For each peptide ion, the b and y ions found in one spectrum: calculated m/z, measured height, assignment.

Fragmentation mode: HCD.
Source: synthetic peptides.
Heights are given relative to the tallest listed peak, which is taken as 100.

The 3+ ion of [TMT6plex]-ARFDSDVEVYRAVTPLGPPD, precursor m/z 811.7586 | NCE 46
134.045 1 y1
229.158 5 b2^2
231.098 100 y2
301.207 7 b1
328.150 39 y3
360.206 20 b4^2
385.172 2 y4
403.722 1 b5^2
457.308 6 b2
461.235 38 b6^2
510.769 5 b7^2
575.291 37 b8^2
624.825 16 b9^2
706.356 6 b10^2
719.404 15 b4
784.407 7 b11^2
806.436 4 b5
819.925 3 b12^2
869.460 2 b13^2
921.463 20 b6
1020.531 3 b7
1149.574 13 b8
1248.642 3 b9
1411.706 1 b10

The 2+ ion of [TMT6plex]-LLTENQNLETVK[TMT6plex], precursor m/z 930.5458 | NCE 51
343.254 100 b1
376.276 24 y1
456.338 40 b2
475.344 6 y2
557.386 17 b3
576.392 4 y3
686.429 11 b4
705.434 1 y4
800.472 6 b5
818.518 2 y5
928.530 2 b6
1042.573 1 b7

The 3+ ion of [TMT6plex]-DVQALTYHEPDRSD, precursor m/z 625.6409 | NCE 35
134.045 7 y1
345.197 13 b1
377.178 22 y3
428.183 41 y7^2
444.266 11 b2
572.324 40 b3
579.311 13 b8^2
589.258 100 y5
643.361 73 b4
643.833 18 b9^2
718.300 40 y6
756.445 35 b5
855.359 31 y7
857.493 32 b6
1018.422 20 y8
1020.556 16 b7
1119.470 12 y9

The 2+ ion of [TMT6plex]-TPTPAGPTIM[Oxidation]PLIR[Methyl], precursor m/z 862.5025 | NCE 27
189.135 16 y1
331.218 100 b1
512.355 4 y4
529.318 28 b3
598.347 16 y11^2
648.871 1 y12^2
659.391 2 y5
697.408 25 b5
754.430 7 b6
772.475 1 y6
952.530 2 b8
970.575 5 y8
1027.597 5 y9
1065.614 6 b9
1195.687 12 y11
1212.650 6 b10
1296.734 1 y12
1393.787 35 y13
1422.786 2 b12
1535.870 3 b13

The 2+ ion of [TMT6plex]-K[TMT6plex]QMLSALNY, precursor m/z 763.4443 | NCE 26
182.081 2 y1
296.124 9 y2
409.208 2 y3
480.309 8 b4^2
523.825 12 b5^2
559.344 44 b6^2
567.277 1 y5
587.428 3 b1
615.886 87 b7^2
672.907 100 b8^2
715.487 2 b2
846.527 3 b3
959.611 7 b4
1046.643 5 b5
1117.680 9 b6
1230.764 13 b7

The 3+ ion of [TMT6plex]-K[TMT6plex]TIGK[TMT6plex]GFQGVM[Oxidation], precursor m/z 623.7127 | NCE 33
166.053 100 y1
265.122 15 y2
294.218 21 b1^2
322.143 8 y3
344.742 27 b2^2
401.284 40 b3^2
429.794 4 b4^2
450.202 4 y4
587.428 8 b1
608.423 15 b5^2
636.934 12 b6^2
688.476 6 b2
710.468 23 b7^2
774.497 44 b8^2
801.560 4 b3
803.008 54 b9^2
852.542 25 b10^2
1068.571 4 y8

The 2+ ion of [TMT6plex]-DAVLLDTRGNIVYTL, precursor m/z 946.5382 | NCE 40
132.102 3 y1
233.150 15 y2
345.197 100 b1
416.234 97 b2
515.303 94 b3
557.327 7 b8^2
628.387 76 b4
642.859 23 b10^2
699.401 10 b11^2
741.471 35 b5
748.935 12 b12^2
830.467 6 b13^2
856.498 69 b6
935.531 6 y8
957.545 8 b7
1036.579 91 y9
1151.605 8 y10
1264.690 8 y11
1377.774 7 y12
1476.842 4 y13
1547.879 13 y14

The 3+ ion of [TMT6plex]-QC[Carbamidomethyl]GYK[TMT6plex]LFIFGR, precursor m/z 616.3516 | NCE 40
120.081 72 Imm-F
175.119 86 y1
232.140 23 y2
358.229 53 b1
379.209 30 y3
492.293 24 y4
518.259 17 b2
548.305 100 b5^2
555.355 5 y7^2
575.281 26 b3
604.847 80 b6^2
636.887 6 y8^2
639.361 29 y5
665.398 26 y9^2
678.381 78 b7^2
734.923 18 b8^2
738.344 28 b4
745.413 30 y10^2
752.445 26 y6
808.457 5 b9^2
836.968 20 b10^2
1109.703 3 y7
1272.767 2 y8
1329.788 5 y9
1489.819 6 y10

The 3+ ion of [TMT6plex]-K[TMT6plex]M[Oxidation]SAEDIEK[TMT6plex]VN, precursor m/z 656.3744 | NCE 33
133.061 9 y1
232.129 5 y2
294.218 15 b1^2
367.735 8 b2^2
411.251 10 b3^2
446.770 16 b4^2
511.291 27 b5^2
568.805 100 b6^2
587.428 7 b1
589.387 26 y3
625.347 18 b7^2
689.868 19 b8^2
718.430 29 y4
831.514 41 y5
946.541 11 y6
1075.583 6 y7
1146.620 9 y8
1233.652 4 y9

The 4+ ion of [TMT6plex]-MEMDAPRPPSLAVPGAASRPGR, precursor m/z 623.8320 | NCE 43
175.119 24 y1
232.140 3 y2
286.667 2 y5^2
290.163 2 y9^3
322.185 3 y6^2
329.193 35 y3
357.704 3 y7^2
361.211 17 b1
386.215 4 y8^2
434.741 88 y9^2
445.921 4 y14^3
478.272 11 y15^3
484.275 9 y10^2
485.294 3 y4
490.253 29 b2
519.794 6 y11^2
530.306 2 y16^3
530.759 20 b7^2
572.326 3 y5
576.336 7 y12^2
579.286 3 b8^2
586.336 25 y18^3
619.852 8 y13^2
621.294 10 b3
643.363 4 y6
668.378 22 y14^2
671.328 33 b10^2
711.372 12 y21^3
716.905 25 y15^2
727.870 31 b11^2
736.321 100 b4
754.396 32 b20^3
763.389 47 b12^2
771.422 13 y8
807.358 23 b5
812.923 9 b13^2
868.475 53 y9
889.960 3 b15^2
904.411 3 b6
936.514 3 y19^2
967.543 3 y10
1060.512 2 b7

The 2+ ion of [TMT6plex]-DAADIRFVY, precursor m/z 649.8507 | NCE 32
182.081 2 y1
281.150 2 y2
345.197 8 b1
416.234 3 b2
436.245 15 b6^2
487.271 6 b3
509.780 7 b7^2
559.314 11 b8^2
584.319 2 y4
602.298 100 b4
697.403 83 y5
715.382 3 b5
883.467 1 y7
954.504 6 y8

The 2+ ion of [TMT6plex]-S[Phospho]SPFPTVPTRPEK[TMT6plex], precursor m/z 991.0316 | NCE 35
376.276 88 y1
397.169 33 b1
478.790 6 y6^2
484.201 11 b2
505.318 7 y2
602.371 100 y3
627.374 41 y9^2
728.322 7 b4
749.435 36 y11^2
758.472 9 y4
792.951 24 y12^2
956.573 82 y6
1055.641 12 y7
1156.689 10 y8
1253.741 69 y9
1400.810 6 y10
1497.863 39 y11
1584.895 13 y12

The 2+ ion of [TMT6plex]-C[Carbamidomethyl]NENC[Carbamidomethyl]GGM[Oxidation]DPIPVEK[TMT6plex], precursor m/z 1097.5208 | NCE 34
376.276 31 y1
390.201 6 b1
504.244 5 b2
505.318 22 y2
604.387 2 y3
633.286 11 b3
701.440 100 y4
747.329 11 b4
814.524 2 y5
907.360 7 b5
911.576 56 y6
964.381 5 b6
1021.403 6 b7
1026.603 4 y7
1168.438 3 b8
1283.465 12 b9
1287.682 2 y10
1493.602 5 b11

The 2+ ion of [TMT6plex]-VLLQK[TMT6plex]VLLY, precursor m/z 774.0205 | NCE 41
182.081 2 y1
295.165 2 y2
329.239 73 b1
442.323 62 b2
520.865 100 b5^2
555.407 41 b3
570.399 80 b6^2
626.941 45 b7^2
683.465 45 b4
864.576 9 y5
992.634 6 y6
1040.723 2 b5
1105.718 6 y7
1218.802 6 y8